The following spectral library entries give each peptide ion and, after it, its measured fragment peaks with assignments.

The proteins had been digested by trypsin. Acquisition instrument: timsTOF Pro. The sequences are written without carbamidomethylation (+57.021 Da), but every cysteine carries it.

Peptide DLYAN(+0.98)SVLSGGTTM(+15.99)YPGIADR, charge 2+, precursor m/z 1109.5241
-----
361.182;4 y3
417.099;1
463.219;4 b4
531.287;1 y5
556.279;1
578.245;2 b5
628.342;17 y6
648.272;2
665.280;6 b6
691.831;1
746.335;4 b7-18
748.329;2
764.349;2 b7
791.412;6 y7
877.439;4 b8
1100.981;1
1179.560;1 b12
1255.570;2
1341.619;5 y13
1755.832;4 y17
1826.876;7 y18
1989.933;3 y19
2200.037;9
2218.037;100 parent
-----
Match probability: 99%